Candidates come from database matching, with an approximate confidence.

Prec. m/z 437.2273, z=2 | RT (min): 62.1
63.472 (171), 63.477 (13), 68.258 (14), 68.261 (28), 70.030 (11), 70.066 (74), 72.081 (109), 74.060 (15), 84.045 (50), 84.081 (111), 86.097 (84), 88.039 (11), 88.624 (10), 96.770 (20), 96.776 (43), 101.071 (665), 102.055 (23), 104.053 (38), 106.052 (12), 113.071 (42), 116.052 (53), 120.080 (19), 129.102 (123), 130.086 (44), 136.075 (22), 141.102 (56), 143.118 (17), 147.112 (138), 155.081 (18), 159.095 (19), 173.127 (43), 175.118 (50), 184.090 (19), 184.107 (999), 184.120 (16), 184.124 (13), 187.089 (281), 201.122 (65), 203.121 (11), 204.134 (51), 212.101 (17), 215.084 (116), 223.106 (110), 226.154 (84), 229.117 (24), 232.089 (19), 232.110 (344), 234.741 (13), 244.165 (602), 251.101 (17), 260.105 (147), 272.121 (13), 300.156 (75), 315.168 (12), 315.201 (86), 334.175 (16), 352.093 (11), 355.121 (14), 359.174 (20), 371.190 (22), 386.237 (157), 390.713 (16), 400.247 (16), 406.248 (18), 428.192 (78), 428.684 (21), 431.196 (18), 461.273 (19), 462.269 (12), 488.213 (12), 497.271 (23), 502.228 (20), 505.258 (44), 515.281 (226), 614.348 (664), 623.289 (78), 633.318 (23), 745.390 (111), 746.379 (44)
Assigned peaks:
m/z 147.11: y1
m/z 244.17: y2
m/z 315.20: y3
m/z 386.24: y4
m/z 515.28: y5
m/z 614.35: y6
m/z 745.39: y7
m/z 260.11: b2
m/z 359.17: b3
m/z 488.21: b4
m/z 129.10: y1-H2O
m/z 130.09: y1-NH3
m/z 226.15: y2-H2O
m/z 497.27: y5-H2O
m/z 101.07: a1
m/z 232.11: a2
m/z 201.12: int VE-CO
m/z 229.12: int VE
m/z 272.12: int EAA
m/z 300.16: int VEA
m/z 371.19: int VEAA
m/z 431.20: int MVEA
m/z 70.07: P immonium
m/z 72.08: V immonium
m/z 84.05: E-H2O immonium
m/z 84.08: K-NH3 immonium
m/z 102.06: E immonium
m/z 104.05: M immonium
ID: (+57.02)-AMVEAAPK (good)
Mods: carbamidomethylation on the N-terminus
Error: -2.9 ppm
Intensity explained: 58%
Cleavages seen: 7 of 7

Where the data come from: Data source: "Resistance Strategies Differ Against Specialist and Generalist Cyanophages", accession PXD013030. Sample details: organism: Synechococcus; treatment: cyanophage infection. Digested with trypsin. Mass spectrometer: Q Exactive. Fragmentation method: HCD.